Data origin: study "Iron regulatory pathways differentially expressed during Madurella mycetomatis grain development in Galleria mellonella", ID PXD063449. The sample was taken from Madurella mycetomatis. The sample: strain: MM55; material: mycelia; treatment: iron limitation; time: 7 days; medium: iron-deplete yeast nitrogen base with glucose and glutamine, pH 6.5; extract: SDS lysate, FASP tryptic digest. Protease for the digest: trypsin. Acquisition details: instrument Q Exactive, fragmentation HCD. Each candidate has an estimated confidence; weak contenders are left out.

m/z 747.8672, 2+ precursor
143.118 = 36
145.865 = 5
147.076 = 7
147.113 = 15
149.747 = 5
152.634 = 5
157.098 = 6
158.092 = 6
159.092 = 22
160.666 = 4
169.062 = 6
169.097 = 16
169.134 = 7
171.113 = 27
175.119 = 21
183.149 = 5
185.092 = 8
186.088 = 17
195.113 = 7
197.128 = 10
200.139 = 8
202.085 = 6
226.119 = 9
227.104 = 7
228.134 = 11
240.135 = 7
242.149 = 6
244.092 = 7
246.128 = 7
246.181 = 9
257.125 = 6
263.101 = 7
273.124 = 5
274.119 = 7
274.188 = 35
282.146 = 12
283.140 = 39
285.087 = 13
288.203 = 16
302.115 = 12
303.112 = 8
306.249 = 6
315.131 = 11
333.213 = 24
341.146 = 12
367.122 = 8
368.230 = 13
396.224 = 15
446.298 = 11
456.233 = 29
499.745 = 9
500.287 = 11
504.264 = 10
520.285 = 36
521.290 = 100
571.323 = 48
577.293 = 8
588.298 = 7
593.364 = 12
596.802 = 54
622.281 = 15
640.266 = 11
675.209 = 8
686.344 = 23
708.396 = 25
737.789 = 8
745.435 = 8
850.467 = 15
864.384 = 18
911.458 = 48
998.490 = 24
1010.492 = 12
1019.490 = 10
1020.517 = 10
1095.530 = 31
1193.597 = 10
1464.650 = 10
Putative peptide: AVANEC(cam)AAN(deam)FISVK
Match confidence: almost certain, 99%
Theoretical neutral mass: 1493.7184 Da; Intensity explained: 16%; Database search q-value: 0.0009
Peak annotations:
m/z 143.118: a2+
m/z 171.113: b2+
m/z 708.396: y6+
m/z 333.213: y3+
m/z 147.113: y1+
m/z 850.467: y8+
m/z 593.364: y5+
m/z 1010.492: y9+
m/z 446.298: y4+
m/z 246.181: y2+
m/z 242.149: b3+